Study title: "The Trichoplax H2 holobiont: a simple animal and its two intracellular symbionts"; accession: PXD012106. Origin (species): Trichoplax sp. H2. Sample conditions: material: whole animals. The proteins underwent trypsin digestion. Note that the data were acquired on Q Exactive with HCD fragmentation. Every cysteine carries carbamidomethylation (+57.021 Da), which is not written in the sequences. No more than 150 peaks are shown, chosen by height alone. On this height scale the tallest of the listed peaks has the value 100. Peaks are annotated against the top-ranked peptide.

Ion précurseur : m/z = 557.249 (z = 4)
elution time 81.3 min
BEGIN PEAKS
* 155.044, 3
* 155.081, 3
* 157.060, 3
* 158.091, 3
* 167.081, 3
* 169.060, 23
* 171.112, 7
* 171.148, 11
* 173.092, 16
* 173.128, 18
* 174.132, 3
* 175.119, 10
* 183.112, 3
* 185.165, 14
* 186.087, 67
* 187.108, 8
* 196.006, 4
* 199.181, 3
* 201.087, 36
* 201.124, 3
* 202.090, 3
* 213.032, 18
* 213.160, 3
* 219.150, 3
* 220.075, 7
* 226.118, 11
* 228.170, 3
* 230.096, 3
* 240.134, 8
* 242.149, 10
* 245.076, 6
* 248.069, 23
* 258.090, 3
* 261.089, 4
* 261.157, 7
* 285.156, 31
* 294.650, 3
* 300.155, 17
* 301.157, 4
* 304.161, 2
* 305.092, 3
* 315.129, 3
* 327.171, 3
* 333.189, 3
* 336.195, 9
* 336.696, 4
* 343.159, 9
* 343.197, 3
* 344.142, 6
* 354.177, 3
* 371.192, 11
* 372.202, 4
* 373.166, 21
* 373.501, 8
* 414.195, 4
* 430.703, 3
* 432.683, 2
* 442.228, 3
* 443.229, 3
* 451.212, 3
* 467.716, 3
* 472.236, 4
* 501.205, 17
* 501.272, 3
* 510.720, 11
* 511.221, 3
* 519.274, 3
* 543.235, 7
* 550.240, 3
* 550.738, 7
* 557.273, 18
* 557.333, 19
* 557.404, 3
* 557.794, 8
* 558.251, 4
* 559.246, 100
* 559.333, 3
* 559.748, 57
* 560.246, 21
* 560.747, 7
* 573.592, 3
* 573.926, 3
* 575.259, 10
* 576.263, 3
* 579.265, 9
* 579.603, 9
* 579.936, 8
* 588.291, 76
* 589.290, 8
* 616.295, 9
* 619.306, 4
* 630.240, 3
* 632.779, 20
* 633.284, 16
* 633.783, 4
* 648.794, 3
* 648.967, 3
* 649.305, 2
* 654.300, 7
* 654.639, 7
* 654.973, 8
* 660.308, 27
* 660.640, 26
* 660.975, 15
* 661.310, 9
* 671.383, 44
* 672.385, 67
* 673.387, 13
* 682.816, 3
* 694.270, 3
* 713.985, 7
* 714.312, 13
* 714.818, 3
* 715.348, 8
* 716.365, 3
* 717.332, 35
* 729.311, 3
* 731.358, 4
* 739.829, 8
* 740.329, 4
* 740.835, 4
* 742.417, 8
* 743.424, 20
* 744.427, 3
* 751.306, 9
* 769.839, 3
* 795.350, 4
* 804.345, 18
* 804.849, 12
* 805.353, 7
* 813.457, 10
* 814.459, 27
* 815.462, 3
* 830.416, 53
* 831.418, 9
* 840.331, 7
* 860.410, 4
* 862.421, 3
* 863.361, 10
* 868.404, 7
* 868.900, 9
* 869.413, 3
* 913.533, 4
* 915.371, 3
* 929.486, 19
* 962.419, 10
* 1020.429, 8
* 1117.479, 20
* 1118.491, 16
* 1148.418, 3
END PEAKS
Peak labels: y3 +GGK (261.157); y6 +PGC (575.259); y7 +R (731.358); y8 +E (860.410); y8++ (430.703); y9 +C (1020.429); y9++ (510.720); y10 +P (1117.479); y10++ (559.246); y10+++ (373.166); y11++ +F (632.779); y13++ +DV (739.829); y14++ +E (804.345); y15++ +K (868.404); y15+++ (579.265); y18+++ +GSV (660.308); b2 +SC (248.069); b3 +G (305.092); b8 (863.361); b9 +V (962.419); y2-NH3 (187.108); y10-H2O++ (550.240); y10-NH3++ (550.738); y14-H2O++ (795.350); a2 (220.075); internal EDV (344.142); internal VKED (472.236); internal PCER (543.235); y10+++ M+1 (373.501); y9++ M+1 (511.221); y10++ M+1 (559.748); y10++ M+2 (560.246); y10++ M+3 (560.747); y6 M+1 (576.263); y15+++ M+1 (579.603); y15+++ M+2 (579.936); y11++ M+1 (633.284); y11++ M+2 (633.783); y18+++ M+1 (660.640); y18+++ M+2 (660.975); y18+++ M+3 (661.310); y13++ M+1 (740.329); y13++ M+2 (740.835); y14++ M+1 (804.849); y14++ M+2 (805.353); y15++ M+1 (868.900); y10 M+1 (1118.491)
Candidates, best first:
1. SCGSVKEDVFPCERPGCGGK (prob. 99%)
Chemical formula: C90H144N28O32S3 | Intensity explained: 37% | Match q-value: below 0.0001
Likely interfering peptide: GQVIEPGCVR [z=2] - y1 (175.119); b2 (186.087); b3 (285.156); y5 (588.291); y6 (717.332); y7 (830.416); y8 (929.486)